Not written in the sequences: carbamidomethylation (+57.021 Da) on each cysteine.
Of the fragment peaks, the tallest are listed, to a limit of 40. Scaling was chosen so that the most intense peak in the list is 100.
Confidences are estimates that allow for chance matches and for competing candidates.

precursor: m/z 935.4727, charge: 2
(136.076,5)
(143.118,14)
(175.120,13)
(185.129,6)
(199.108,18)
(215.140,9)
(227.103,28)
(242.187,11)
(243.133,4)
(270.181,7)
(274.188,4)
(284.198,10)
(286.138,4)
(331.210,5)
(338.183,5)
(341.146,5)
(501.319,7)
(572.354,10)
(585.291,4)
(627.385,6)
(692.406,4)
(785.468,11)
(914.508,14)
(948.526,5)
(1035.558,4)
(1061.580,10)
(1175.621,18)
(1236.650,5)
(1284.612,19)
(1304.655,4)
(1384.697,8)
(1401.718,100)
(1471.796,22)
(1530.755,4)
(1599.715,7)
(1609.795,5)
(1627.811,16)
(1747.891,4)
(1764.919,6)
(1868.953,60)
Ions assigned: 175.120 (y1 +R), 274.188 (y2 +V), 331.210 (y3 +G), 501.319 (y5 +GL), 572.354 (y6 +A), 785.468 (y8 +NV), 914.508 (y9 +E), 1061.580 (y10 +F), 1175.621 (y11 +N), 1304.655 (y12 +E), 1401.718 (y13 +P), 1530.755 (y14 +E), 1627.811 (y15 +P), 243.133 (b2 +EL), 1384.697 (y13-NH3), 1609.795 (y15-H2O), 215.140 (a2), 199.108 (PE-CO internal), 227.103 (PE internal), 270.181 (LGV internal), 341.146 (PEN internal)
Leading candidate: ELPEPENFENVAGLGVR
Certainty: very strong
Other possibilities: none in contention
Elemental formula: C82H128N22O28 | Error: +2.1 ppm | Intensity explained: 60% | Bonds covered: 13 of 16 | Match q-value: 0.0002 | Organism: Streptomyces rimosus | Neutral mass: 1868.931 Da | Residues whose order the peaks leave open: E1-L2, N10-V11, G13-L14

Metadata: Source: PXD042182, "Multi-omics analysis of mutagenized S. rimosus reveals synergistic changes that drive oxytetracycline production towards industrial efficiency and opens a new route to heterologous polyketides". The origin of the sample is Streptomyces rimosus subsp. rimosus. Recorded for this sample: material: cells. The digest was prepared with trypsin. MS used: Q Exactive HF. Charge deconvolution was applied to those fragments whose charge was readable.